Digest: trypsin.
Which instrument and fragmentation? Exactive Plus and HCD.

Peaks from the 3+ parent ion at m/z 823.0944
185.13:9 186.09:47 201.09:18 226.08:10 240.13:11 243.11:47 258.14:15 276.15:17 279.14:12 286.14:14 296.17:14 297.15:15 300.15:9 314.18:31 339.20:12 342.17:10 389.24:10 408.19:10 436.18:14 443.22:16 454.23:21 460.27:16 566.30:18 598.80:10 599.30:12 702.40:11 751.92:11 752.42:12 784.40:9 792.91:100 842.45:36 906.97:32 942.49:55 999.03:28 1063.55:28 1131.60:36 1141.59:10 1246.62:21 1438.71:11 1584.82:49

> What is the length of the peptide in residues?
23 amino acid residues.

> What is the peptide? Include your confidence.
{"GQGVELAEVPLQDGRTDLEALEK": "99%"}

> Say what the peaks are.
276.15 (y2) | 389.24 (y3) | 460.27 (y4) | 702.40 (y6) | 1131.60 (y10) | 566.30 (y10 2+) | 1246.62 (y11) | 1584.82 (y14) | 792.91 (y14 2+) | 842.45 (y15 2+) | 906.97 (y16 2+) | 942.49 (y17 2+) | 999.03 (y18 2+) | 1063.55 (y19 2+) | 1141.59 (y21 2+) | 186.09 (b2) | 243.11 (b3) | 342.17 (b4) | 258.14 (y2-H2O) | 784.40 (y14-NH3 2+) | 226.08 (b3-NH3) | 185.13 (int. LA) | 201.09 (int. AE) | 286.14 (int. GVE) | 300.15 (int. AEV) | 339.20 (int. PLQ) | 443.22 (int. ELAE) | 454.23 (int. PLQD)

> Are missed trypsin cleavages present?
1 in total, after R15.